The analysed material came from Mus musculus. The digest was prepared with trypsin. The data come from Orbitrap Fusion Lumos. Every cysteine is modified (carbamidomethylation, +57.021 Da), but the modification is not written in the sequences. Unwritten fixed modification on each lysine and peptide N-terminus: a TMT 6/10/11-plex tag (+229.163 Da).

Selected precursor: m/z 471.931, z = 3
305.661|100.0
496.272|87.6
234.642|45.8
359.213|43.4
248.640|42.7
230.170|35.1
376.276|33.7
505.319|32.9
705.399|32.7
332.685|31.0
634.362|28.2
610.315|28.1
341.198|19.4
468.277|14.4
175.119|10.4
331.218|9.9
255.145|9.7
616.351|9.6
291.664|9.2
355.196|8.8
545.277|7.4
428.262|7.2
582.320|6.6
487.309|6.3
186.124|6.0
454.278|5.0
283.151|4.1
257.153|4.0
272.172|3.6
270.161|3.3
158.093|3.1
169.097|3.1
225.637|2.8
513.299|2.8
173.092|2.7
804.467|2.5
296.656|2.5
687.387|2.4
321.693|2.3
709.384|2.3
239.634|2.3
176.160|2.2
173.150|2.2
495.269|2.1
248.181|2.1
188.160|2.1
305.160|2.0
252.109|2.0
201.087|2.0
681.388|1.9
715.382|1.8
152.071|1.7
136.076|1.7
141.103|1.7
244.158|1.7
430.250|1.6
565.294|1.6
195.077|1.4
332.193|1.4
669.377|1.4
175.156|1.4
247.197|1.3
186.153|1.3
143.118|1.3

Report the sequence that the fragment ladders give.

The neutral mass of the precursor (m/z 471.931, 3+) is 1412.771 Da.

Stepping through the y ions from the C-terminus, beginning from water plus a proton (19.018):
y1 376.276: +357.258 = K(+229.16)
y2 505.319: +129.043 = E
y3 634.362: +129.043 = E
y4 705.399: +71.037 = A
y5 804.467: +99.068 = V
Difference between MH+ and the last y ion: 609.31 = an unresolved gap

Here is the b series, read from the N-terminus and starting from a proton (1.007):
b1 359.213: +358.206 = E with the terminal +229.16
b2 496.272: +137.059 = H
b3 610.315: +114.043 = N
b4 709.384: +99.069 = V

The matched peptide is EHNVAEEK, calculated mass 1412.767 Da.

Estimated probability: 0.99
What each peak is:
| m/z | ion |
|---|---|
| 173.09 | int(AE-CO) |
| 201.09 | int(AE) |
| 230.17 | intact tag |
| 239.63 | b2-H2O 2+ |
| 244.16 | y2-H2O 2+ |
| 248.64 | b2 2+ |
| 252.11 | int(HN) |
| 296.66 | b3-H2O 2+ |
| 305.66 | b3 2+ |
| 331.22 | a1 |
| 355.20 | b4 2+ |
| 359.21 | b1 |
| 376.28 | y1 |
| 468.28 | a2 |
| 487.31 | y2-H2O |
| 496.27 | b2 |
| 505.32 | y2 |
| 582.32 | a3 |
| 610.32 | b3 |
| 616.35 | y3-H2O |
| 634.36 | y3 |
| 681.39 | a4 |
| 687.39 | y4-H2O |
| 705.40 | y4 |
| 709.38 | b4 |
| 804.47 | y5 |